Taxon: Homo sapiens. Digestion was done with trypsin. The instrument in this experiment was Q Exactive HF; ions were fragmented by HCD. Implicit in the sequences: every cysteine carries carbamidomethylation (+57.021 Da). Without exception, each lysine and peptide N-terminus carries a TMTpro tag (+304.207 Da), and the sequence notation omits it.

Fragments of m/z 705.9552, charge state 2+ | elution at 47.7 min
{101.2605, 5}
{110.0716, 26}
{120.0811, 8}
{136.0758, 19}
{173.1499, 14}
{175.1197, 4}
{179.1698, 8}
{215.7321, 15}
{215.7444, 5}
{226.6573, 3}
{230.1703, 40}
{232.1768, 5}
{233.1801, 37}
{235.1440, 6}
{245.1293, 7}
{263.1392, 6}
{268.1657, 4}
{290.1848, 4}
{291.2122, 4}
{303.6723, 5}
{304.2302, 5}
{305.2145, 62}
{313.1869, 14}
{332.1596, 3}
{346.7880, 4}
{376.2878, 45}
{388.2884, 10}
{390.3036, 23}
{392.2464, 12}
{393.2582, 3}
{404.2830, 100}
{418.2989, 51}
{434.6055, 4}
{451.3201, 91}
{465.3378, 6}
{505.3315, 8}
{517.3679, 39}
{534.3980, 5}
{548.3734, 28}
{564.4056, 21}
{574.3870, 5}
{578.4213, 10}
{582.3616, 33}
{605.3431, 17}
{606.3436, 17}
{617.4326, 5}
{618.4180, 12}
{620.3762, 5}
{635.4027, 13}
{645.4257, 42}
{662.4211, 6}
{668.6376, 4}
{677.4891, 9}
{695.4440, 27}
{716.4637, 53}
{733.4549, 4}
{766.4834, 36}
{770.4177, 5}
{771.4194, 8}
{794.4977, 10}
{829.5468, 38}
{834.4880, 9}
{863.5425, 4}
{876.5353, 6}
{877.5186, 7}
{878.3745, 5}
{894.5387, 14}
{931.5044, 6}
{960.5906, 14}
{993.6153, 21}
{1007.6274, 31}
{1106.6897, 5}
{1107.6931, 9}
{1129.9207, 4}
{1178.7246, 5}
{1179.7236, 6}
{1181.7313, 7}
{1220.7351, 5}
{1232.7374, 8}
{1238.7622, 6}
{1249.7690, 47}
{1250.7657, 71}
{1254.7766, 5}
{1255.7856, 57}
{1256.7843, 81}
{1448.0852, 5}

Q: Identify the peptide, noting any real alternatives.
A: VLQALMK (prob. 99%)

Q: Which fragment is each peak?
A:
y1	451.3201
y2	582.3616
y3	695.4440
y4	766.4834
y5	894.5387
y6	1007.6274
b1	404.2830
b2	517.3679
b3	645.4257
b4	716.4637
b5	829.5468
b6	960.5906
y5-NH3	877.5186
a1	376.2878
a3	617.4326
LQA internal	313.1869
whole tag	305.2145